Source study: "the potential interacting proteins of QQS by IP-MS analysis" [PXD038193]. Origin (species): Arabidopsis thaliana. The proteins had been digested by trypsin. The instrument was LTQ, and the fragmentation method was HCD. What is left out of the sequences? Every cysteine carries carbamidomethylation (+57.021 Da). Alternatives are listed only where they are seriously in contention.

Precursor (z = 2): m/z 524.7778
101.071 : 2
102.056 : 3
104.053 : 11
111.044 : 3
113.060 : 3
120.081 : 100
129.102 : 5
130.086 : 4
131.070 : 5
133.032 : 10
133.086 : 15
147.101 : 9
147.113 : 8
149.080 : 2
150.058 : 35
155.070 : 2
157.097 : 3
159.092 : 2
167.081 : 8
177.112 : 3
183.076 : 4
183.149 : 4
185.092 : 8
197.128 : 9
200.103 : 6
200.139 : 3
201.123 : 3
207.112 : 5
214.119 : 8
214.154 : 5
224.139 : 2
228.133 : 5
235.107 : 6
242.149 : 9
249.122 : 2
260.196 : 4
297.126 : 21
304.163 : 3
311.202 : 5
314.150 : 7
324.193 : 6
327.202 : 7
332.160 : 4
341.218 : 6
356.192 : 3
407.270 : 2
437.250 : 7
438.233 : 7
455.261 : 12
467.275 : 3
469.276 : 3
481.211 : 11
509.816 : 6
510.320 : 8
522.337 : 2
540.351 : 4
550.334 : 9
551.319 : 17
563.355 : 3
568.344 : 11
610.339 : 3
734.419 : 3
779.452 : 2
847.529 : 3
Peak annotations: 120.081 -> Imm-F, 150.058 -> y1, 297.126 -> y2, 551.319 -> b5-NH3, 455.261 -> b4, 104.053 -> Imm-M, 481.211 -> y4, 568.344 -> b5, 242.149 -> b2, 550.334 -> b5-H2O, 185.092 -> PS internal, 167.081 -> PS-H2O internal, 214.119 -> VN internal, 438.233 -> b4-NH3, 437.250 -> b4-H2O, 314.150 -> PSF-H2O internal, 327.202 -> LVN internal, 341.218 -> b3, 235.107 -> SF internal, 324.193 -> b3-NH3, 207.112 -> SF-CO internal, 214.154 -> a2, 228.133 -> NI internal, 332.160 -> PSF internal, 540.351 -> a5, 734.419 -> b7-H2O, 157.097 -> PS-CO internal, 200.139 -> NI-CO internal, 101.071 -> a1, 224.139 -> b2-H2O
Matches: {"QLVNIPSFM": 0.99}
Precursor error: -1.2 ppm
Intensity explained: 69%
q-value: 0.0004
Termini: one end was not made by the enzyme
Residues whose order the peaks leave open: Q1-L2, P6-S7